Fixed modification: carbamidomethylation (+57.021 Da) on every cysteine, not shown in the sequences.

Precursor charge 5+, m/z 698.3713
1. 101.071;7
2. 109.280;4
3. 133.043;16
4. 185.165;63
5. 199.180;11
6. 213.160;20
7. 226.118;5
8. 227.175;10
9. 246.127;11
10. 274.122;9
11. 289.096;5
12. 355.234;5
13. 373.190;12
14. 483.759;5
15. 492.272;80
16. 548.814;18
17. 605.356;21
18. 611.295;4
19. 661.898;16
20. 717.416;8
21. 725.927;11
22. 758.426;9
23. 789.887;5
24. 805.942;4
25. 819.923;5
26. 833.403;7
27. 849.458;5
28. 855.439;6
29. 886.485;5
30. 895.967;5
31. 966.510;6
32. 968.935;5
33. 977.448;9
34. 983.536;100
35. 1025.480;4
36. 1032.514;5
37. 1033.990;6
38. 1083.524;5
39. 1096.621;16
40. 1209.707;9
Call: VICILSHPIKNTNDANSCQIIIPQNQVNRK, 90%
Modified residues: only the fixed ones
Monoisotopic mass: 3486.8188 Da
Intensity explained: 89%
Identified fragments: {"imm. Q": 101.071, "imm. C(cam)": 133.043, "a2": 185.165, "internal IL-CO": 199.180, "b2": 213.160, "internal PQ": 226.118, "internal IL": 227.175, "internal IC-CO": 246.127, "internal IC": 274.122, "internal CQ": 289.096, "internal QII": 355.234, "b3": 373.190, "y8-NH3(2+)": 483.759, "y8(2+)": 492.272, "y9(2+)": 548.814, "y10(2+)": 605.356, "y11(2+)": 661.898, "y12-NH3(2+)": 717.416, "y12(2+)": 725.927, "y6": 758.426, "y13(2+)": 805.942, "y14(2+)": 849.458, "y7": 886.485, "b16(2+)": 895.967, "y8-NH3": 966.510, "y8": 983.536, "b19(2+)": 1083.524, "y9": 1096.621, "y10": 1209.707}

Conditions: Taxon: Homo sapiens. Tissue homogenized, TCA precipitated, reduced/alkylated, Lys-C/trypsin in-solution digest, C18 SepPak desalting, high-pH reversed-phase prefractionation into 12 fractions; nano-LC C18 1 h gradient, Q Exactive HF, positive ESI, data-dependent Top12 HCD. Sample details: material: right atrium biopsy; clinical group: mitral valve regurgitation; fraction: 6. Digestion: trypsin. Fragmentation used: HCD.